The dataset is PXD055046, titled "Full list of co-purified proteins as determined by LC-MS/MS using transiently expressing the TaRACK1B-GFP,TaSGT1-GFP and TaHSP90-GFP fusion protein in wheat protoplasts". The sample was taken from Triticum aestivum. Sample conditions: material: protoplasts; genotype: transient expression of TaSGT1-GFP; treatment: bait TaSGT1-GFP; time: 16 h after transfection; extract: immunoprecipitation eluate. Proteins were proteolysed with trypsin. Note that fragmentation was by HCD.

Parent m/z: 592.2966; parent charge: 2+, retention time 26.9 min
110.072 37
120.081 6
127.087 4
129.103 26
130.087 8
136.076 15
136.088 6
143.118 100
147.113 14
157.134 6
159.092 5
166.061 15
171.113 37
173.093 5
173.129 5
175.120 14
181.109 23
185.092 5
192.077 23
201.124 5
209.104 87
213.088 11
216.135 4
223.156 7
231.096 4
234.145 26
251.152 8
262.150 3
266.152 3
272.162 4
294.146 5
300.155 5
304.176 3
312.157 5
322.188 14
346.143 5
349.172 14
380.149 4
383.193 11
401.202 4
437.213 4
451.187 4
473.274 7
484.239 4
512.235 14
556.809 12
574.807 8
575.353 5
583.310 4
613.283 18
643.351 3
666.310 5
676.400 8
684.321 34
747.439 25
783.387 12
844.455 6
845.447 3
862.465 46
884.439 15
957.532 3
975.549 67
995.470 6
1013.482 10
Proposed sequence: GIETVATYDSK
Posterior probability: 99%
Calculated monoisotopic mass: 1182.5768 Da
Intensity explained: 43%
Bond coverage: 9 of 10
Neutral mass: 1182.579 Da
Stretches of unproven order: G1-I2
Peak annotations:
* 147.11 = y(1)
* 234.15 = y(2)
* 349.17 = y(3)
* 512.24 = y(4)
* 613.28 = y(5)
* 684.32 = y(6)
* 783.39 = y(7)
* 884.44 = y(8)
* 1013.48 = y(9)
* 171.11 = b(2)
* 300.16 = b(3)
* 401.20 = b(4)
* 129.10 = y(1)-H2O
* 130.09 = y(1)-NH3
* 216.14 = y(2)-H2O
* 666.31 = y(6)-H2O
* 995.47 = y(9)-H2O
* 383.19 = b(4)-H2O
* 143.12 = a(2)
* 272.16 = a(3)
* 380.15 = int(TYD)
* 451.19 = int(ATYD)
* 136.08 = imm(Y)